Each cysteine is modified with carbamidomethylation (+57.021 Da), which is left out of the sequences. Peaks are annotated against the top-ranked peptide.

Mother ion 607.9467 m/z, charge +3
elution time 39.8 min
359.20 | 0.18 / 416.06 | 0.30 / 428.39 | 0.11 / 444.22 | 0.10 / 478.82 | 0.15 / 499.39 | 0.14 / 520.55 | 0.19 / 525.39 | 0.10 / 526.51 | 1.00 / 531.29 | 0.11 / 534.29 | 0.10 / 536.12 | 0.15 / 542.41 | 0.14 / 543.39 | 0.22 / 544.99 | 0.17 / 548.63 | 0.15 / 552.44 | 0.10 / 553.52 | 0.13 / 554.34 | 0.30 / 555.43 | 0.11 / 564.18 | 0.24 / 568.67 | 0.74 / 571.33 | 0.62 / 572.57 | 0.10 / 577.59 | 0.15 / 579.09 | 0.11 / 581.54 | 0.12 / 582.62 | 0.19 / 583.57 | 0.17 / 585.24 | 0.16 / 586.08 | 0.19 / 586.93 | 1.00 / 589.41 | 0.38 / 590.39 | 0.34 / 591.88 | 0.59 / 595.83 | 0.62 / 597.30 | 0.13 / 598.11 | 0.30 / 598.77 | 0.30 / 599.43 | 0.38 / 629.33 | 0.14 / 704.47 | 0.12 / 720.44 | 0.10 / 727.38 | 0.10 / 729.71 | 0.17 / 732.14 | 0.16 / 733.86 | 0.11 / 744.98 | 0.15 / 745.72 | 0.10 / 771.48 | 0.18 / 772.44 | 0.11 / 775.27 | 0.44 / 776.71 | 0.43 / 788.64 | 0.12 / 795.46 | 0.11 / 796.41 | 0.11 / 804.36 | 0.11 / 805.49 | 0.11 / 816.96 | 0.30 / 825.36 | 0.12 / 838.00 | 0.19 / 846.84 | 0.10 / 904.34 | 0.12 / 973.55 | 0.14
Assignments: 589.41 [y4]; 720.44 [y5 +M]; 571.33 [y4-H2O]; 745.72 [y12++ or b13++]
Proposed sequence: (+43.01)-SDSRDPASDQMKQWK (weak, 55%)

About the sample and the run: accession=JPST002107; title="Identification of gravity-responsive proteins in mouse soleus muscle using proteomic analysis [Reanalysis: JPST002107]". Material from Mus musculus was analysed. The digesting enzyme was trypsin. Acquisition: CID on LTQ Orbitrap Elite. MS2 resolution: low (0.5 m/z tolerance).